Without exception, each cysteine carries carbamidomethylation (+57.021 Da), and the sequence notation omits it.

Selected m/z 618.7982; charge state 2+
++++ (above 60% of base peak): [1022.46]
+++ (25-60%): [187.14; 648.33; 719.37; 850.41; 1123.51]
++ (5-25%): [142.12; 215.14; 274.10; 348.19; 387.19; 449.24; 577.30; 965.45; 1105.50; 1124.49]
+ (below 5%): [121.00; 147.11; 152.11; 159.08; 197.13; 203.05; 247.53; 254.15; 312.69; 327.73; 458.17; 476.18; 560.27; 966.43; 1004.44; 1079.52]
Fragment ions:
1022.46,y_10
1123.51,y_11
719.37,y_7
187.14,a_2
648.33,y_6
850.41,y_8
215.14,b_2
274.10,internal TGD
449.24,y_4
965.45,y_9
387.19,b_4
348.19,y_3
577.30,y_5
1105.50,y_11-H2O
560.27,y_5-NH3
1004.44,y_10-H2O
254.15,b_3-H2O
147.11,y_1
159.08,internal TG
197.13,b_2-H2O
Sequence: ITGDMAAQTSNK (99%)
PTMs: none | Theoretical neutral mass: 1235.5816 Da | Precursor mass error: +0.2 ppm | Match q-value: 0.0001 | From protein: Kinesin-like protein (LOC113498683, A0A7E5W254) | Location: 673-684 | Taxon: Trichoplusia ni | Measured neutral mass: 1235.582 Da | Order not shown by the fragments: S10-N11

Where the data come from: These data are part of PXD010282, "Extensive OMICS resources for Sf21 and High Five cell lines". The study's record names Spodoptera frugiperda and Trichoplusia ni. Sample details: strain: High Five; material: cells; extract: tryptic peptides, high pH reversed-phase prefractionated; method: MaxQuant Andromeda peak list, HCD FTMS. Peptides were produced with trypsin as the protease. Note that fragments of known charge are reported as if singly charged.